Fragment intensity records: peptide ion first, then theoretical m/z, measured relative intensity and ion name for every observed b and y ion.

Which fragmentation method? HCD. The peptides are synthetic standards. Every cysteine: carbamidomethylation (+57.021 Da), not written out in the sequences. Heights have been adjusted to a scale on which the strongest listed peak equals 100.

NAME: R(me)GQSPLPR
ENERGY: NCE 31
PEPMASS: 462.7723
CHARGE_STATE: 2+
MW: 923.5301
175.119 (Intensität 27) [y1]
222.122 (Intensität 2) [b4 2+]
228.146 (Intensität 1) [b2]
270.648 (Intensität 10) [b5 2+]
272.172 (Intensität 16) [y2]
356.204 (Intensität 4) [b3]
443.236 (Intensität 28) [b4]
482.309 (Intensität 16) [y4]
569.341 (Intensität 14) [y5]
653.373 (Intensität 100) [b6]
697.399 (Intensität 10) [y6]
750.426 (Intensität 14) [b7]
754.421 (Intensität 46) [y7]
//

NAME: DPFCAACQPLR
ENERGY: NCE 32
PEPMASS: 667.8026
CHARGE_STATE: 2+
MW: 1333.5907
175.119 (Intensität 14) [y1]
213.087 (Intensität 39) [b2]
288.203 (Intensität 2) [y2]
360.155 (Intensität 27) [b3]
385.256 (Intensität 28) [y3]
488.229 (Intensität 3) [y8 2+]
513.314 (Intensität 10) [y4]
520.186 (Intensität 9) [b4]
591.223 (Intensität 9) [b5]
610.289 (Intensität 8) [y10 2+]
662.260 (Intensität 6) [b6]
673.345 (Intensität 36) [y5]
744.382 (Intensität 64) [y6]
815.419 (Intensität 96) [y7]
950.349 (Intensität 2) [b8]
975.450 (Intensität 100) [y8]
1122.518 (Intensität 39) [y9]
//

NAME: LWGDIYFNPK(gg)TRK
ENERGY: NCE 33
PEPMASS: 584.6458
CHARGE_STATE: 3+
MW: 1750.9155
147.113 (Intensität 4) [y1]
300.171 (Intensität 15) [b2]
303.214 (Intensität 3) [y2]
372.230 (Intensität 12) [y5 2+]
404.262 (Intensität 5) [y3]
429.251 (Intensität 6) [y6 2+]
472.219 (Intensität 3) [b4]
502.785 (Intensität 9) [y7 2+]
584.317 (Intensität 34) [y8 2+]
585.303 (Intensität 10) [b5]
640.859 (Intensität 23) [y9 2+]
646.399 (Intensität 4) [y4]
698.373 (Intensität 13) [y10 2+]
726.883 (Intensität 100) [y11 2+]
743.452 (Intensität 63) [y5]
819.923 (Intensität 36) [y12 2+]
857.495 (Intensität 41) [y6]
1004.564 (Intensität 36) [y7]
1167.627 (Intensität 21) [y8]
1280.711 (Intensität 1) [y9]
//

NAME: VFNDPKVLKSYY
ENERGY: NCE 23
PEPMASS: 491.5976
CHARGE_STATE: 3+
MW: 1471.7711
182.081 (Intensität 3) [y1]
247.144 (Intensität 14) [b2]
345.145 (Intensität 1) [y2]
361.187 (Intensität 3) [b3]
476.214 (Intensität 27) [b4]
499.289 (Intensität 100) [y8 2+]
556.803 (Intensität 1) [y9 2+]
560.271 (Intensität 1) [y4]
613.824 (Intensität 39) [y10 2+]
673.356 (Intensität 3) [y5]
687.359 (Intensität 65) [y11 2+]
772.424 (Intensität 7) [y6]
997.572 (Intensität 2) [y8]
//

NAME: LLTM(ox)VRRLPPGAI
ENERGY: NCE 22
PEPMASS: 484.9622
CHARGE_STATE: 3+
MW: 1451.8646
132.102 (Intensität 20) [y1]
203.139 (Intensität 4) [y2]
227.175 (Intensität 13) [b2]
500.310 (Intensität 2) [b8 2+]
563.332 (Intensität 2) [y10 2+]
613.856 (Intensität 100) [y11 2+]
625.874 (Intensität 16) [b11 2+]
661.392 (Intensität 68) [b12 2+]
670.398 (Intensität 31) [y12 2+]
//

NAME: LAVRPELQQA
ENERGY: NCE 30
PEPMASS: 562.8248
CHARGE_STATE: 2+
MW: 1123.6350
185.128 (Intensität 26) [b2]
218.114 (Intensität 30) [y2]
284.197 (Intensität 2) [b3]
333.700 (Intensität 3) [b6 2+]
346.172 (Intensität 2) [y3]
390.242 (Intensität 10) [b7 2+]
440.298 (Intensität 22) [b4]
454.272 (Intensität 32) [b8 2+]
518.301 (Intensität 14) [b9 2+]
537.351 (Intensität 1) [b5]
666.393 (Intensität 35) [b6]
685.352 (Intensität 4) [y6]
779.477 (Intensität 61) [b7]
841.453 (Intensität 4) [y7]
907.536 (Intensität 100) [b8]
940.521 (Intensität 9) [y8]
1011.558 (Intensität 3) [y9]
1035.595 (Intensität 1) [b9]
//